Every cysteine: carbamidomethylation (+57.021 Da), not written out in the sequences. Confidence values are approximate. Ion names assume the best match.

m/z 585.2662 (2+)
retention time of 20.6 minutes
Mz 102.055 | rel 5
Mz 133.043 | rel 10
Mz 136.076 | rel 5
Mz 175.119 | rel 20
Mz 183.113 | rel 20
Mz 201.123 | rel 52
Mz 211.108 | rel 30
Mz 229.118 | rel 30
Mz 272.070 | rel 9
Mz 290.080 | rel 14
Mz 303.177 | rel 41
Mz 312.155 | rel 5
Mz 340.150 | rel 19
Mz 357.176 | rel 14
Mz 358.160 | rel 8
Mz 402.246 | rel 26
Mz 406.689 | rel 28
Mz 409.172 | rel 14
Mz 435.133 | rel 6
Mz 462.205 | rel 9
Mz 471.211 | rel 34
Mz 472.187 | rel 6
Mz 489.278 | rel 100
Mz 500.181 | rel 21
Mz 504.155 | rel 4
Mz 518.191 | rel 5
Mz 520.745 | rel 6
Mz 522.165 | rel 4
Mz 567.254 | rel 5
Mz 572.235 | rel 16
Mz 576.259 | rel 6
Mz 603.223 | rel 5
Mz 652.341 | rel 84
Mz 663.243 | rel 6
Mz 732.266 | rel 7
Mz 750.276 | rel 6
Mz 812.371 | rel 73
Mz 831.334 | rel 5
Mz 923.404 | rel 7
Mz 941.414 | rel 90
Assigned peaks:
y1: 175.119
y2: 303.177
y3: 402.246
y4: 489.278
y5: 652.341
y6: 812.371
y6²⁺: 406.689
y7: 941.414
y7²⁺: 471.211
y8²⁺: 520.745
b2: 229.118
b3: 358.160
b4: 518.191
y7-H2O: 923.404
y7-H2O²⁺: 462.205
b2-H2O: 211.108
b3-H2O: 340.150
b4-H2O: 500.181
b5-H2O: 663.243
b6-H2O: 750.276
a1: 102.055
a2: 201.123
prec-H2O²⁺: 576.259
int. EC-H2O: 272.070
int. EC: 290.080
imm(C(cam)): 133.043
imm(Y): 136.076
First choice: EVECYSVQR
Match probability: 99%
Next best: none in contention
Precursor error: -0.4 ppm; Precursor neutral mass: 1168.518 Da; Order not shown by the fragments: none

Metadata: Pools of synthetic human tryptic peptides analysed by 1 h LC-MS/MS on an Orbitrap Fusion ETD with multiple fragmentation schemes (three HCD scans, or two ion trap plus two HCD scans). Recorded for this sample: run type: standard. Ion dissociation was performed by HCD. Origin: chemical peptide synthesis.